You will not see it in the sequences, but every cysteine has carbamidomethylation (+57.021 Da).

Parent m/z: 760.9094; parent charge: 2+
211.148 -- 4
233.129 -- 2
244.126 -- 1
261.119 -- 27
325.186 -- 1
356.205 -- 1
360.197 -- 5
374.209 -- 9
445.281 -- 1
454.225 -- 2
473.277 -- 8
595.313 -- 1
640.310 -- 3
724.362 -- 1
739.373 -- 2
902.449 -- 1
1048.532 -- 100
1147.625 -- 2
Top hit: LPYVPGAVEWVYK, fairly confident
Calculated mass: 1519.8075 Da
Matched intensity: 97%
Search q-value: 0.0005
Source protein: peptidylprolyl isomerase (COLO4_19942, A0A1R3J2L8)
Residues: 177-189
Taxon: Corchorus olitorius
Neutral mass: 1519.804 Da
Peaks accounted for: y4 at 595.313, y5 at 724.362, y9 at 1048.532, y10 at 1147.625, b2 at 211.148, b3 at 374.209, b4 at 473.277, b3-H2O at 356.205, a4 at 445.281, internal PY-CO at 233.129, internal PY at 261.119, internal VPGA at 325.186, internal PYV at 360.197, internal PGAVE at 454.225, internal PGAVEW at 640.310

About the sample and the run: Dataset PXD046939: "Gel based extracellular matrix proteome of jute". The biological material was derived from Corchorus olitorius. Recorded for this sample: strain: O-4; material: seedling. Proteins were subjected to digestion with trypsin. The data come from TripleTOF 6600.